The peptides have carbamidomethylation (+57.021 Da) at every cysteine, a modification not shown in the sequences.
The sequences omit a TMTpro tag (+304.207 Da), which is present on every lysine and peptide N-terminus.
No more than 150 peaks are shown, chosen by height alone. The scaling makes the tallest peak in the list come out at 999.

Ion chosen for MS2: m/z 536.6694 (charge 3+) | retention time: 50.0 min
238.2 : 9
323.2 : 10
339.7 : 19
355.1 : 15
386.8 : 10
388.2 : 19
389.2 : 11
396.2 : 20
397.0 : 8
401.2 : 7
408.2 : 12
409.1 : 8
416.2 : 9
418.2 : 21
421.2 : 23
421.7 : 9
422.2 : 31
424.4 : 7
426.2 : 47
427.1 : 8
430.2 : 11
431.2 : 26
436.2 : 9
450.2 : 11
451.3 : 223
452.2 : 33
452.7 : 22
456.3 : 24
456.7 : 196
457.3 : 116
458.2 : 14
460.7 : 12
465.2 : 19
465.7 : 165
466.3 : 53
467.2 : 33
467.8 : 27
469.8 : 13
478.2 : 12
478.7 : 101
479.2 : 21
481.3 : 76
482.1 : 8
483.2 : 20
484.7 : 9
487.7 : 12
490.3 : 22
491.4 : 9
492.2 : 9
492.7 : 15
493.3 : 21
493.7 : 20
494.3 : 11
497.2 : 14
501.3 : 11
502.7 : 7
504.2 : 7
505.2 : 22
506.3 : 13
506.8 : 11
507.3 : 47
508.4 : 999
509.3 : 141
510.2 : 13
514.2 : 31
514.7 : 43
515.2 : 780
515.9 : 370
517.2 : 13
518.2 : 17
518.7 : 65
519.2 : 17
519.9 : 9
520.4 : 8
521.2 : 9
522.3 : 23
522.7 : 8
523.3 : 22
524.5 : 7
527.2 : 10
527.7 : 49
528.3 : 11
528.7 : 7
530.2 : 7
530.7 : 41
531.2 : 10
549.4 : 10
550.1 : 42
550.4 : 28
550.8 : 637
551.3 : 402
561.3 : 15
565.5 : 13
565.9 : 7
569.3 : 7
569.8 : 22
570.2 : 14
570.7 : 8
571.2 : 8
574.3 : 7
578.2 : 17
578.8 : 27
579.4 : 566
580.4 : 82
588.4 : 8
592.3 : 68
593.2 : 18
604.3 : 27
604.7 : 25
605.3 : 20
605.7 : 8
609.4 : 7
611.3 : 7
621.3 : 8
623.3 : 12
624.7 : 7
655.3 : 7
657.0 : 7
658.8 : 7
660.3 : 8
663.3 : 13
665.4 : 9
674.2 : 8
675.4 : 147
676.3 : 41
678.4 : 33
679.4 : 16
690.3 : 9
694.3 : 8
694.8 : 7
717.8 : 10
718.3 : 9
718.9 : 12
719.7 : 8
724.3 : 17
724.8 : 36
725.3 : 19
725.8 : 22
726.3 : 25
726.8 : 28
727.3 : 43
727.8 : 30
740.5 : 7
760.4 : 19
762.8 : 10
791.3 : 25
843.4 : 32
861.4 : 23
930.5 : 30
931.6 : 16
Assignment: TVVAPSAVAGK
Reliability: high
Also possible: n/a
Mods: only the fixed ones | Chemical formula: C60[13C]14H128N14[15N]4O20 | Calculated mass: 1606.9903 Da | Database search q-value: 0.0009 | From protein: NADH dehydrogenase [ubiquinone] 1 beta subcomplex subunit 11, mitochondrial (NDUFB11, Q9NX14) | Location: 36-46 | Organism: Homo sapiens | Observed mass: 1606.986 Da | Stretches of unproven order: T1-V2, P5-A7
Peak identities: 451.3: y1+ | 452.2: y1+ isotope | 456.7: b7-H2O++ | 465.7: b7++ | 505.2: b2+ | 508.4: y2+ | 509.3: y2+ isotope | 515.2: b8++ | 550.8: b9++ | 579.4: y3+ | 580.4: y3+ isotope | 604.3: b3+ | 675.4: b4+ | 676.3: b4+ isotope | 678.4: y4+ | 679.4: y4+ isotope | 930.5: b7+ | 931.6: b7+ isotope

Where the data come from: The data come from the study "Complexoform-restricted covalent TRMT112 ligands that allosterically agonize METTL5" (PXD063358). Sample: Homo sapiens. Sample details: strain: Ramos; material: cells; extract: streptavidin enrichment of probe-labelled proteins (protein-directed ABPP); method: TMT multiplex, MS3, Orbitrap; multiplexed conditions: DMSO or competitors FWG-1A, FWG-1B, FWG-2A, FWG-2B (50 µM, 3 h) followed by alkyne probes FWG-3A, FWG-3B, FWG-4A, FWG-4B (10 µM, 1 h); fraction: 09. Cleaved with trypsin. Fragmentation type: CID. Fragment m/z values are accurate only to about 0.5.